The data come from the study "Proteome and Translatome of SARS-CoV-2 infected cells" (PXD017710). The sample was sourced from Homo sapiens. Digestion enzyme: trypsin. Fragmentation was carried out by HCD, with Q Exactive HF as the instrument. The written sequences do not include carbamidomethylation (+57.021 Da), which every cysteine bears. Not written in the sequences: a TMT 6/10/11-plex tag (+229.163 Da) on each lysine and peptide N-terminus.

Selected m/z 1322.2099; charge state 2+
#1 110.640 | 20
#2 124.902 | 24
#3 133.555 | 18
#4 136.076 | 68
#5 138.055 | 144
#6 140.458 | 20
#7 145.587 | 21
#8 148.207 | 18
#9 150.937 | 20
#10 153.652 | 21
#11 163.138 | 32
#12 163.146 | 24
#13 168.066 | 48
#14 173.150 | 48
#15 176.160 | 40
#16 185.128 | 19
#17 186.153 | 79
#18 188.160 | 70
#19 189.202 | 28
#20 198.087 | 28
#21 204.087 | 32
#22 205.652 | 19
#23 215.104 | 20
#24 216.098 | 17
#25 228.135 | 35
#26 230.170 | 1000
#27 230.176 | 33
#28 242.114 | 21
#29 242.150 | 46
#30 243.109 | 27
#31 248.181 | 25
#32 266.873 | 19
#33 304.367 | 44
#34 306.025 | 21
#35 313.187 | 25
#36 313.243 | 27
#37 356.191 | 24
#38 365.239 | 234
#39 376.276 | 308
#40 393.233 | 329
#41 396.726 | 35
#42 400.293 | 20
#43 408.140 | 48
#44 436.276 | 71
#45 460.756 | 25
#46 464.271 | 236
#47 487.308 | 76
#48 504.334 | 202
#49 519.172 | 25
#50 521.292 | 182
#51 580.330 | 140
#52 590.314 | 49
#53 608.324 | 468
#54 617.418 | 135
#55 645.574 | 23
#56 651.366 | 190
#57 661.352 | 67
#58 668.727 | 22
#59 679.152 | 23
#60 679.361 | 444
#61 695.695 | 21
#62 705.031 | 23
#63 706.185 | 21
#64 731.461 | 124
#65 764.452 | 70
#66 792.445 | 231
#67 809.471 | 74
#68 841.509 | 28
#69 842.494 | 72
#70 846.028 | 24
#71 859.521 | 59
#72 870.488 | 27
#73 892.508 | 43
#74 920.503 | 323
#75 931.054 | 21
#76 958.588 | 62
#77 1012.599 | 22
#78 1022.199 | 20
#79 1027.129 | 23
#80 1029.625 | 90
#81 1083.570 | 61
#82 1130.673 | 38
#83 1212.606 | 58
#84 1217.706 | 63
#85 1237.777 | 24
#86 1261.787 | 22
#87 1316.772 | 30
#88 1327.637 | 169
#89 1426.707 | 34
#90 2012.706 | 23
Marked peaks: {"230.170": "whole tag", "608.324": "b4", "679.361": "b5", "393.233": "b1", "920.503": "b7", "376.276": "y1", "464.271": "b2", "365.239": "a1", "792.445": "b6", "504.334": "y2", "651.366": "a5", "521.292": "b3", "1327.637": "b10", "580.330": "a4", "617.418": "y3", "731.461": "y4", "1029.625": "y7", "487.308": "y2-NH3", "842.494": "y5-NH3", "436.276": "a2", "764.452": "a6", "136.076": "Imm-Y", "661.352": "b5-H2O", "1217.706": "y9", "958.588": "y6", "1083.570": "b8", "859.521": "y5", "1212.606": "b9", "590.314": "b4-H2O", "408.140": "YED internal", "242.150": "LQ internal", "892.508": "a7", "1130.673": "y8", "228.135": "VQ internal", "1426.707": "b11", "1316.772": "y10", "198.087": "AGS-H2O internal", "243.109": "QN internal", "313.187": "ALQ internal", "356.191": "QNL internal", "1012.599": "y7-NH3", "215.104": "DV internal", "185.128": "AL internal", "216.098": "AGS internal"}
Putative IDs:
  YAGSALQYEDVSTAVQNLQK 99%
PTMs: only the fixed ones
Formula: C111[13C]8H189N27[15N]2O38
Precursor error: +3.6 ppm
Bonds covered: 19 of 19
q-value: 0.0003
Source protein: Vacuolar protein sorting-associated protein VTA1 homolog (VTA1, Q9NP79)
Residues: 278-297
Protein's organism: Homo sapiens
Observed mass: 2642.405 Da